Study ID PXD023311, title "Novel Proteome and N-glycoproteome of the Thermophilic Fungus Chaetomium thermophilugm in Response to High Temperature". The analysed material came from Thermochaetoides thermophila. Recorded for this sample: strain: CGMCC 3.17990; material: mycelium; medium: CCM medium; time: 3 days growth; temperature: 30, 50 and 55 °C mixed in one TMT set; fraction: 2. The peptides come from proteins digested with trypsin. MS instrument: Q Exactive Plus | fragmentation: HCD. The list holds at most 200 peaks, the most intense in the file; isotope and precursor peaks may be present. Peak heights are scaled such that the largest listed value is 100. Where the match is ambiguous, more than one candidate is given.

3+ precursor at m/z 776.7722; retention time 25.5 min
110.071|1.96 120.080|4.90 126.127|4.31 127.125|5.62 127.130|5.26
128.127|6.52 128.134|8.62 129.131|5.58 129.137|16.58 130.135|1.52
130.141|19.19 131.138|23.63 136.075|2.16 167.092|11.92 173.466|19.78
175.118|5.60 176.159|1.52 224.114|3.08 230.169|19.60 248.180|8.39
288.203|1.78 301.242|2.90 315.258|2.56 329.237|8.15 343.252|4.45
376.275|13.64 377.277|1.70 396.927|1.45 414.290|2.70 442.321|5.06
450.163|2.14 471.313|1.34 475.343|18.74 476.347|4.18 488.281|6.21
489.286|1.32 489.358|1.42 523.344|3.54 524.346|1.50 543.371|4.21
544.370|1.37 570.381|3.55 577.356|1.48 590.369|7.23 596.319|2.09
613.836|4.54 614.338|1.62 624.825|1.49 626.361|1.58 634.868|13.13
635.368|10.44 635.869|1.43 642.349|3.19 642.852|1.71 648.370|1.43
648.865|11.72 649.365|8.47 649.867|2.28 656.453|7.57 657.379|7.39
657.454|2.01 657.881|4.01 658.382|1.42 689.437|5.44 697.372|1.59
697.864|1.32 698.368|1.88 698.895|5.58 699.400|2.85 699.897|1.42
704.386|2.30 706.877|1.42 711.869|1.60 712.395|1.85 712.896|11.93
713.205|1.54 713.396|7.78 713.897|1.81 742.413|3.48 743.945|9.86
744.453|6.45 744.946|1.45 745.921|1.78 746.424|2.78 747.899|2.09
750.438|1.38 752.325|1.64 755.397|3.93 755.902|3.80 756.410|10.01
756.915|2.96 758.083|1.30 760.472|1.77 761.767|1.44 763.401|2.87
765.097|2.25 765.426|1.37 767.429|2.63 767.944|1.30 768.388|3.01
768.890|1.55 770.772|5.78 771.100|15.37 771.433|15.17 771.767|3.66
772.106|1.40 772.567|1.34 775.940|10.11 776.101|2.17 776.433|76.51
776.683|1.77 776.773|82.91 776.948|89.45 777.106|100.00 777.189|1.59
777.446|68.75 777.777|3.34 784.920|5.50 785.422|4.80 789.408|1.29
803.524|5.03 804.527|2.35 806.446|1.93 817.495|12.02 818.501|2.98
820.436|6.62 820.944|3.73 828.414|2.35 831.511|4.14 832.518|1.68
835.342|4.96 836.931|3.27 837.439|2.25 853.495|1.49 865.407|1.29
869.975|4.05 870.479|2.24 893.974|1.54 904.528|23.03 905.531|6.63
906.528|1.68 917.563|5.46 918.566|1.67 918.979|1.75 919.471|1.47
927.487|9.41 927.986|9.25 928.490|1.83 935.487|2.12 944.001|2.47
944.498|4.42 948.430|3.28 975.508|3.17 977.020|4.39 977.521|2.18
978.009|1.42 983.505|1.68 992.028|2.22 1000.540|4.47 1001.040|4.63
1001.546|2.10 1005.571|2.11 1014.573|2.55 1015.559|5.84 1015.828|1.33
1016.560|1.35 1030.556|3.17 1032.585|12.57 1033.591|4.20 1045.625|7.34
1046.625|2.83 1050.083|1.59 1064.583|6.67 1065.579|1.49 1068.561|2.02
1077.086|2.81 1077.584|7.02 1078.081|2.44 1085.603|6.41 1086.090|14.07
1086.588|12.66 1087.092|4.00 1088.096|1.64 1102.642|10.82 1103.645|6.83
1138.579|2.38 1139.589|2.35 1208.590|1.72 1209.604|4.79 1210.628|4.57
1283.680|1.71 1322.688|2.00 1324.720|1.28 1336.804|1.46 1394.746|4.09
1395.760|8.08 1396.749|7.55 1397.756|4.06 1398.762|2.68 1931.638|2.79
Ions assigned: 110.07 (H immonium); 120.08 (F immonium); 126.13 (reporter ion); 127.13 (reporter ion); 127.13 (reporter ion); 128.13 (reporter ion); 128.13 (reporter ion); 129.13 (reporter ion); 129.14 (reporter ion); 130.14 (reporter ion); 130.14 (reporter ion); 131.14 (reporter ion); 230.17 (intact tag); 301.24 (a1); 329.24 (b1); 376.28 (y1); 377.28 (y1 13C); 442.32 (b2); 475.34 (y2); 476.35 (y2 13C); 543.37 (b3); 544.37 (b3 13C); 590.37 (y3); 613.84 (y9^2); 614.34 (y9^2 13C); 642.35 (y10^2); 642.85 (y10^2 13C); 648.87 (b9^2); 649.37 (b9^2 13C); 649.87 (b9^2 13C2); 656.45 (b4); 657.45 (b4 13C); 689.44 (y4); 697.37 (y11-H2O^2); 697.86 (y11-NH3^2); 698.37 (y11-NH3^2 13C); 704.39 (b10-NH3^2); 712.90 (b10^2); 713.40 (b10^2 13C); 713.90 (b10^2 13C2); 747.90 (b11-NH3^2); 756.41 (b11^2); 756.92 (b11^2 13C); 760.47 (y5); 763.40 (y12^2); 770.77 (prec-H2O^3); 771.10 (prec-NH3^3); 771.43 (prec-NH3^3 13C); 771.77 (prec-NH3^3 13C2); 772.11 (prec-NH3^3 13C3); 776.77 (prec^3); 777.11 (prec^3 13C); 777.45 (prec^3 13C2); 777.78 (prec^3 13C3); 784.92 (b12^2); 785.42 (b12^2 13C); 803.52 (b5); 804.53 (b5 13C); 817.50 (y6); 818.50 (y6 13C); 820.44 (b13^2); 820.94 (b13^2 13C); 828.41 (y13-NH3^2); 836.93 (y13^2); 837.44 (y13^2 13C); 869.98 (b14^2); 870.48 (b14^2 13C); 904.53 (y7); 905.53 (y7 13C); 906.53 (y7 13C2); 917.56 (b6); 918.57 (b6 13C); 918.98 (b15-NH3^2); 927.49 (b15^2); 927.99 (b15^2 13C); 928.49 (b15^2 13C2); 935.49 (y15-NH3^2); 944.00 (y15^2); 944.50 (y15^2 13C); 977.02 (b16^2); 977.52 (b16^2 13C); 992.03 (y16-NH3^2); 1000.54 (y16^2); 1001.04 (y16^2 13C); 1001.55 (y16^2 13C2); 1014.57 (y8-H2O); 1015.56 (y8-NH3); 1016.56 (y8-NH3 13C); 1032.59 (y8); 1033.59 (y8 13C); 1045.63 (b7); 1046.63 (b7 13C); 1102.64 (b8); 1103.65 (b8 13C); 1283.68 (y10)
Ranking: {"(+229.16)-VLTLFNQGH(+57.02)QSGAVDVK(+229.16)": "90%"}
Modifications: a TMT 6/10/11-plex tag on the N-terminus, carbamidomethylation on H9 and a TMT 6/10/11-plex tag on K17
Mass error: -2.4 ppm
Cleavages seen: 16 of 16
Source protein: Alcohol dehydrogenase-like protein (CTHT_0049370, G0SB93)
Location: 92-108
Taxon: Chaetomium thermophilum
Measured neutral mass: 2327.295 Da
Order taken from the database: none